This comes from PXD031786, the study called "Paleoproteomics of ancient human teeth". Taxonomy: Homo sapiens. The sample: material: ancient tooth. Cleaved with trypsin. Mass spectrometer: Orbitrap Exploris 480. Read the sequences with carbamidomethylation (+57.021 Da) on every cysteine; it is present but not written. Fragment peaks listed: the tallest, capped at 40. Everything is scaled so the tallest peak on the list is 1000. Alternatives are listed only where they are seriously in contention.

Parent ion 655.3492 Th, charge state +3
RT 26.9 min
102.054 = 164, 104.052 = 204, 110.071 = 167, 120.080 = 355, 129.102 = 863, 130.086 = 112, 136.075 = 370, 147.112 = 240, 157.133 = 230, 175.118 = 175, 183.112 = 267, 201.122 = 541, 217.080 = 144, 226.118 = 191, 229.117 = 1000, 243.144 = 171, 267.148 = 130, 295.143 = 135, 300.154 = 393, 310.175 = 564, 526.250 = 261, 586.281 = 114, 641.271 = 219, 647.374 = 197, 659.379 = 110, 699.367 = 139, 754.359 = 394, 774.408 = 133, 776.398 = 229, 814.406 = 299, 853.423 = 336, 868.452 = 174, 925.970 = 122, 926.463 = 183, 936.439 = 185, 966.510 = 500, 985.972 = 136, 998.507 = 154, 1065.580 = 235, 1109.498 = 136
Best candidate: IDALN(deam)ENKVLVLDTDYK
Reliability: 0.45
Could also be: IDALNEN(deam)KVLVLDTDYK - 0.40
These differ only in where the modification sits.
Observed mass: 1963.026 Da
Assigned peaks, taking the likeliest candidate: [(229.12, "b2"), (129.10, "y1-18"), (310.18, "y2"), (201.12, "a2"), (966.51, "y8"), (754.36, "y6"), (300.15, "b3"), (136.08, "immonium Y"), (853.42, "y7"), (526.25, "y4"), (147.11, "y1"), (1065.58, "y9"), (776.40, "y13^2"), (641.27, "y5"), (926.46, "y16^2 iso1"), (868.45, "y15^2"), (243.14, "int NK"), (102.05, "immonium E"), (998.51, "b9"), (217.08, "int DT"), (925.97, "y16^2"), (130.09, "y1-17")]